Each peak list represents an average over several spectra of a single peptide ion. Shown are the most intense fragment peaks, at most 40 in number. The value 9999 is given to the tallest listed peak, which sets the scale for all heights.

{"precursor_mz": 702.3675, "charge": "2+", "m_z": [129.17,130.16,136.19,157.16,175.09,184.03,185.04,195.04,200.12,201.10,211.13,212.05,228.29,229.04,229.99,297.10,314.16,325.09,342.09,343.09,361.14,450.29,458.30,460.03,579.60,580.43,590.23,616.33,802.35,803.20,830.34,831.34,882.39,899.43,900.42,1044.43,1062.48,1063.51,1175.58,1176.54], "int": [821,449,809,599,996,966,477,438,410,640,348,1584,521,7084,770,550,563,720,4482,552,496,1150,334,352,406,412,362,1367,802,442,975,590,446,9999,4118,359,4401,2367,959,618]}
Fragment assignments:
| m/z | ion |
|---|---|
| 175.09 | y_1+ +R |
| 458.30 | y_4+ +GLL |
| 616.33 | y_6+ +GT |
| 802.35 | y_8+ +GE |
| 899.43 | y_9+ +P |
| 450.29 | y_9++ |
| 1062.48 | y_10+ +Y |
| 1175.58 | y_11+ +I |
| 229.04 | b_2+ +NN |
| 342.09 | b_3+ +I |
| 157.16 | y_1-H2O+ |
| 882.39 | y_9-NH3+ |
| 1044.43 | y_10-H2O+ |
| 211.13 | b_2-H2O+ |
| 212.05 | b_2-NH3+ |
| 325.09 | b_3-NH3+ |
| 201.10 | a_2+ |
| 314.16 | a_3+ |
| 803.20 | y_8+ iso1 |
| 900.42 | y_9+ iso1 |
| 1063.51 | y_10+ iso1 |
| 1176.54 | y_11+ iso1 |
Proposed sequence: NNIYPGEGTGLLR
Confidence: almost certain, 99%
Modified residues: none | Monoisotopic mass: 1402.7205 Da | Matched intensity: 81% | Backbone bonds with an ion: 7 of 12

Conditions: Biological source: Zea mays. Acquired with HCD fragmentation. MS2 resolution: low (0.5 m/z tolerance).